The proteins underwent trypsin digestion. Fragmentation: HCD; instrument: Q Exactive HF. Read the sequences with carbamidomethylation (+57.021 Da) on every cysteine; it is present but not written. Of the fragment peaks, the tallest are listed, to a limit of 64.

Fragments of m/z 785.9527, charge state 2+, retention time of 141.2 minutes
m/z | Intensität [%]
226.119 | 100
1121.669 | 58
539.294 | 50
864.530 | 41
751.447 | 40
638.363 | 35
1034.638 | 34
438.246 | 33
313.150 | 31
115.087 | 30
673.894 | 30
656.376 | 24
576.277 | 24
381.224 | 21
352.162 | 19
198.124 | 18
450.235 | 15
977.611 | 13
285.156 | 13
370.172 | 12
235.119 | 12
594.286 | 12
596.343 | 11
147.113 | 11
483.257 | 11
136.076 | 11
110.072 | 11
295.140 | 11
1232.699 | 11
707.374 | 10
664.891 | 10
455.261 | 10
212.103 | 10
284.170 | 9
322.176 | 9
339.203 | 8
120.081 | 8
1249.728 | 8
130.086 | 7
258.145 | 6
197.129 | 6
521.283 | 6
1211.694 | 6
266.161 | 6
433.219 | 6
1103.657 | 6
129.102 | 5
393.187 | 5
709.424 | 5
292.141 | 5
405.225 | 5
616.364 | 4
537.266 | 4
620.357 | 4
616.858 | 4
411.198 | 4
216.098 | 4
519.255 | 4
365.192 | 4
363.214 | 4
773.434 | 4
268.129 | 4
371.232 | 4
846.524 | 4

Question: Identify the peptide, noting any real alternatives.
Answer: (pyro)-QLPQSGLLLVTGPHK, 99%

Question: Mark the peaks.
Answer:
226.119  internal PQ
1121.669  y11
539.294  y5
864.530  y8
751.447  y7
638.363  y6
1034.638  y10
438.246  y4
313.150  internal PQS
673.894  y13(2+)
576.277  b6-H2O
381.224  y3
198.124  internal PQ-CO
450.235  b4
977.611  y9
370.172  internal PQSG
235.119  internal PH
594.286  b6
596.343  internal PQSGLL
147.113  y1
483.257  internal PQSGL
110.072  immonium H
295.140  internal PQS-H2O
1232.699  y12-NH3
707.374  b7
664.891  y13-H2O(2+)
284.170  y2
322.176  b3
339.203  internal LPQ
1249.728  y12
130.086  y1-NH3
258.145  internal SGL
197.129  a2
521.283  y5-H2O
266.161  y2-H2O
1103.657  y11-H2O
129.102  y1-H2O
393.187  internal TGPH
292.141  internal GPH
616.364  y12-H2O(2+)
537.266  b5
620.357  y6-H2O
616.858  y12-NH3(2+)
216.098  internal QS
519.255  b5-H2O
363.214  y3-H2O
371.232  internal SGLL
846.524  y8-H2O

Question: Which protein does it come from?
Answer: Large ribosomal subunit protein eL6 (rpl-6, P47991, Caenorhabditis elegans), residues 94 to 108.

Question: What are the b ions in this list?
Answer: b3, b4, b5, b6 and b7.

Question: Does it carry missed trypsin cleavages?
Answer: Zero.